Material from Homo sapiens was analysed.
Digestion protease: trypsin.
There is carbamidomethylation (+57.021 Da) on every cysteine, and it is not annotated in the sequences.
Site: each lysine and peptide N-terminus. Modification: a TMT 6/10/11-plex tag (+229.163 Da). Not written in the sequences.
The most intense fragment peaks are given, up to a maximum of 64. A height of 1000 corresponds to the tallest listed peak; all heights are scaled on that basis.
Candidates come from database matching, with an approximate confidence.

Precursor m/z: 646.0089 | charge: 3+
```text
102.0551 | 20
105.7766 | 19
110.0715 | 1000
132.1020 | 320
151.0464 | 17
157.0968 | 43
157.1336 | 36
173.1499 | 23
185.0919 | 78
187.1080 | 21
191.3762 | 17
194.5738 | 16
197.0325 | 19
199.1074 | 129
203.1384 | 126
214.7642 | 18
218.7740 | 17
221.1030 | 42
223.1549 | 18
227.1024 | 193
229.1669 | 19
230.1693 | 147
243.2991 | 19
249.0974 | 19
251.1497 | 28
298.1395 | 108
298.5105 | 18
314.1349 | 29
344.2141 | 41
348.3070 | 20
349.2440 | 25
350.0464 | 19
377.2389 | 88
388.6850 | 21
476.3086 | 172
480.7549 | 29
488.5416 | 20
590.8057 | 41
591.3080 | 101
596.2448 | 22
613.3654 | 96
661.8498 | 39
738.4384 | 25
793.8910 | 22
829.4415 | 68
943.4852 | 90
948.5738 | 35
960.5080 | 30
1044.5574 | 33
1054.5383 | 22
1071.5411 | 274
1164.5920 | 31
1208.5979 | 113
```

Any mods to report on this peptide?
No modifications to list.

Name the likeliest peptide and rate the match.
FVHSENQHLVSPEAL [99%]

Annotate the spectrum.
102.0551 -> immonium E, 110.0715 -> immonium H, 132.1020 -> y1, 157.0968 -> int SP-CO, 185.0919 -> int SP, 187.1080 -> int VS, 199.1074 -> int PE-CO, 203.1384 -> y2, 223.1549 -> int HL-CO, 227.1024 -> int PE, 230.1693 -> intact tag, 251.1497 -> int HL, 298.1395 -> int PEA, 314.1349 -> int SPE, 349.2440 -> a1, 377.2389 -> b1, 476.3086 -> b2, 613.3654 -> b3, 829.4415 -> b5, 943.4852 -> b6, 1071.5411 -> b7, 1208.5979 -> b8